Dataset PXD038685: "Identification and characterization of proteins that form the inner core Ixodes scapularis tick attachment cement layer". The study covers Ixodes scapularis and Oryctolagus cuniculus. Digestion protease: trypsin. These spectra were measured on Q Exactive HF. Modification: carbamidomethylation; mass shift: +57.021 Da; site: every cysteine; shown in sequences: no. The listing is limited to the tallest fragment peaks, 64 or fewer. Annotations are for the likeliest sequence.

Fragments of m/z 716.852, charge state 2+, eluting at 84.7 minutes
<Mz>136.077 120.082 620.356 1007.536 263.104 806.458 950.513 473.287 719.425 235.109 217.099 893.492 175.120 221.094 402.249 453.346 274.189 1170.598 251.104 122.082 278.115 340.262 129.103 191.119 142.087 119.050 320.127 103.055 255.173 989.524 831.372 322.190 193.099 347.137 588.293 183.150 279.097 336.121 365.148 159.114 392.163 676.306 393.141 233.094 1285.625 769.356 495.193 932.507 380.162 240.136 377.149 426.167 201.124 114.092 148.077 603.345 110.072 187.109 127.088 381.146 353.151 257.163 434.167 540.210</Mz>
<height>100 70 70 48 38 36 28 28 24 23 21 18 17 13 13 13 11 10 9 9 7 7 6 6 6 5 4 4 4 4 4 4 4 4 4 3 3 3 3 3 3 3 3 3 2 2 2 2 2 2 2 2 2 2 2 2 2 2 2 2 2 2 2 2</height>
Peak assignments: 175.12 is y1, 274.19 is y2, 402.25 is y3, 473.29 is y4, 620.36 is y5, 719.43 is y6, 806.46 is y7, 893.49 is y8, 950.51 is y9, 1007.54 is y10, 1170.60 is y11, 1285.63 is y12, 263.10 is b2, 426.17 is b3, 540.21 is b5, 257.16 is y2-NH3, 932.51 is y9-H2O, 989.52 is y10-H2O, 235.11 is a2, 159.11 is SV-CO internal, 187.11 is SV internal, 193.10 is YG-CO internal, 221.09 is YG internal, 251.10 is DY-CO internal, 278.12 is YGG internal, 279.10 is DY internal, 336.12 is DYG internal, 365.15 is YGGS internal, 393.14 is DYGG internal, 120.08 is F immonium, 136.08 is Y immonium
Possible peptides:
#1 FDYGGSSVFAQVR (very high)
Mods: none
Calculated monoisotopic mass: 1431.6783 Da
Backbone bonds with an ion: 12 of 12
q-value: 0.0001
Organism: Ixodes scapularis
Precursor neutral mass: 1431.689 Da
Order not shown by the fragments: none